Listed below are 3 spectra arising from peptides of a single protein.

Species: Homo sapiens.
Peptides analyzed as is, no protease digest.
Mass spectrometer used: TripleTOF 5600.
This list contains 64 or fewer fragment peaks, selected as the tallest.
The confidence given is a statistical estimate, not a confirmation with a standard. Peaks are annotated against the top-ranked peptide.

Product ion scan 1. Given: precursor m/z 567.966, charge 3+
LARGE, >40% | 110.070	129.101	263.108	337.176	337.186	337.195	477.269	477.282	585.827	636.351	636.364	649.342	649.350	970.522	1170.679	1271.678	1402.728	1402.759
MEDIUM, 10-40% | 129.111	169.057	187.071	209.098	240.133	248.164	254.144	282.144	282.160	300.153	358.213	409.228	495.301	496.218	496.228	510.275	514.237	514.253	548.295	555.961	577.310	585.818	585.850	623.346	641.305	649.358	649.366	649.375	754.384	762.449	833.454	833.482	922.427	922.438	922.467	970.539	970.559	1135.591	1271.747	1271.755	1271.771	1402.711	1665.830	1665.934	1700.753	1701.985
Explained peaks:
ion	m/z
imm H	110.07
b2-H2O	169.06
b2	187.07
y2	248.16
b3-H2O	282.14
b3	300.15
y3-H2O	358.21
y4	477.27
b5-H2O	514.24
y5	548.30
y11-NH3^2	577.31
y11^2	585.83
y12^2	636.35
y6	649.35
y7	762.45
y8	833.48
b9-H2O	922.44
y9	970.54
y11	1170.68
y12	1271.68
y13	1402.73
Ranked matches:
#1 EGLMTTVHAITATQKT - 0.99

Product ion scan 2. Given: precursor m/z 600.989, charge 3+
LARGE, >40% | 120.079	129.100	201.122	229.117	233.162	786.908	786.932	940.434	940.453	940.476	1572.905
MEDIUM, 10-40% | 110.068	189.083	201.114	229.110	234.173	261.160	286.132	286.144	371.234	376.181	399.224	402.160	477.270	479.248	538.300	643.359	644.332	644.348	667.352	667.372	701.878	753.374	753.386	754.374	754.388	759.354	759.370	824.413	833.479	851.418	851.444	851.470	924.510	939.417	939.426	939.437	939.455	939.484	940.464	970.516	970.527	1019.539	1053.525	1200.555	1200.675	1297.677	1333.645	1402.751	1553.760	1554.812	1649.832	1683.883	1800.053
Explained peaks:
ion	m/z
a2	201.12
b2	229.12
b3	286.14
a4	371.23
b4	399.22
y4	477.27
y13^2	701.88
y15^2	786.93
y8	833.48
y16^2	851.44
y9	970.53
y13	1402.75
b15	1553.76
y15-H2O	1554.81
y15	1572.91
y16-H2O	1683.88
Ranked matches:
#1 VEGLMTTVHAITATQKT - 0.99

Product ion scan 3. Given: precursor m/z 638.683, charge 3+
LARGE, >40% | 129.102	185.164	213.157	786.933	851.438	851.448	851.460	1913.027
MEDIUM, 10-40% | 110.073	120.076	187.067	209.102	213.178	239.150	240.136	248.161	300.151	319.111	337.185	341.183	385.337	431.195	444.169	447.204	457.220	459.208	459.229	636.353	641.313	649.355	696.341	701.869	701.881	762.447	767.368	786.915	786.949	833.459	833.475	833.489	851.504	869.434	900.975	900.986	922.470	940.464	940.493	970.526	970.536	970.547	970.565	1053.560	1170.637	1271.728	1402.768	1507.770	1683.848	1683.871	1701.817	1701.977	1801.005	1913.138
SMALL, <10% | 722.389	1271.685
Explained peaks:
ion	m/z
imm H	110.07
a2	185.16
b2	213.16
y2	248.16
internal EGL	300.15
internal EGLM	431.20
y12^2	636.35
y6	649.36
y13^2	701.87
y7	762.45
y15^2	786.93
y8	833.48
y16^2	851.45
y17^2	900.98
y9	970.54
y11	1170.64
y12	1271.69
y13	1402.77
y16-H2O	1683.87
y16	1701.82
y17	1801.01
Ranked matches:
#1 IVEGLMTTVHAITATQKT - 0.99

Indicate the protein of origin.
Glyceraldehyde-3-phosphate dehydrogenase (GAPDH, P04406).

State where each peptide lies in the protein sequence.
IVEGLMTTVHAITATQKT (170-187), VEGLMTTVHAITATQKT (171-187), EGLMTTVHAITATQKT (172-187).

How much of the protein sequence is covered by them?
18 of 335 residues, which is 5%.